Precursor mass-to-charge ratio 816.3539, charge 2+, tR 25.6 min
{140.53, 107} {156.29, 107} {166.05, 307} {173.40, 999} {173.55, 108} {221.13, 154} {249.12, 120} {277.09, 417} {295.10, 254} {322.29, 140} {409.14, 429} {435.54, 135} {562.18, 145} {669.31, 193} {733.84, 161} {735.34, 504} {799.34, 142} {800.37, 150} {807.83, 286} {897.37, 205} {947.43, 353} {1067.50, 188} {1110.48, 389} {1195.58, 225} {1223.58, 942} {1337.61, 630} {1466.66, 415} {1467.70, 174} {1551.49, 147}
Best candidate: FTDQSRPDYINEM(ox) 99%
Mods: oxidation on M13
Theoretical neutral mass: 1630.6933 Da
Cleavages seen: 7 of 12
Protein: Beta-ketoadipyl-CoA thiolase (pcaF2, A0A0D8FSY7)
Taxon: Ferrimicrobium acidiphilum
Termini: one end was not made by the enzyme
Residues the ladder does not order: F1-T2, D3-R6, P7-D8
Identified fragments: 1223.58 b10+; 1337.61 b11+; 735.34 b6+; 409.14 y3+; 277.09 y2-H2O+; 1466.66 b12+; 1110.48 b9+; 947.43 b8+; 166.05 y1+; 807.83 p-NH3++; 295.10 y2+; 1195.58 a10+; 897.37 y7+; 669.31 b11++; 733.84 b12++; 221.13 a2+; 249.12 b2+

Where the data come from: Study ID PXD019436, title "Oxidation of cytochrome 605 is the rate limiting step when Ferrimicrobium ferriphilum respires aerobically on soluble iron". The analysed material came from Ferrimicrobium acidiphilum DSM 19497. The sample: run type: fraction series; strain: DSM 19497; material: cells; fraction: basic reverse phase fraction 05. Digest: trypsin. Instrument used: Orbitrap Fusion. Fragmentation used: HCD.